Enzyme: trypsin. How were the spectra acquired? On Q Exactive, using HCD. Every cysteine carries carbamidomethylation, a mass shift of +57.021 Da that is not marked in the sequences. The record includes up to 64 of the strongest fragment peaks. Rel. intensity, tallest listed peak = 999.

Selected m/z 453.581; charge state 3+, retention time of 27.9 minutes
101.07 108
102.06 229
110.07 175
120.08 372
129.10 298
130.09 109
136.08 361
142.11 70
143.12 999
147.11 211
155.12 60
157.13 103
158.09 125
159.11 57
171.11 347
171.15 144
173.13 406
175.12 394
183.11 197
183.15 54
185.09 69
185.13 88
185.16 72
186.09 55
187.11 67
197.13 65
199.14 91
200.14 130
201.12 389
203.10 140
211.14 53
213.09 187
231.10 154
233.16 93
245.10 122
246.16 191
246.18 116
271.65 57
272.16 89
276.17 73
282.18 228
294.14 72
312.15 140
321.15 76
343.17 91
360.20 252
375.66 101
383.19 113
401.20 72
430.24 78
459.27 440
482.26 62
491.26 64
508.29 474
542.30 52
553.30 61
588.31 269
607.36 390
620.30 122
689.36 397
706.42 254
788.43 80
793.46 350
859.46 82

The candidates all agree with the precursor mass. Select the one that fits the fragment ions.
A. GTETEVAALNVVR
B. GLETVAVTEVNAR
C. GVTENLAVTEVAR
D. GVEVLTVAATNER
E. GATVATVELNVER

B, that is, GLETVAVTEVNAR.

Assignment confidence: secure, 99%
Marked peaks:
| m/z | ion |
|---|---|
| 102.06 | imm E |
| 143.12 | a2 |
| 158.09 | y1-NH3 |
| 171.11 | b2 |
| 175.12 | y1 |
| 246.16 | y2 |
| 272.16 | a3 |
| 343.17 | y3-NH3 |
| 360.20 | y3 |
| 383.19 | b4-H2O |
| 401.20 | b4 |
| 459.27 | y4 |
| 482.26 | b5-H2O |
| 553.30 | b6-H2O |
| 588.31 | y5 |
| 689.36 | y6 |
| 788.43 | y7 |
| 859.46 | y8 |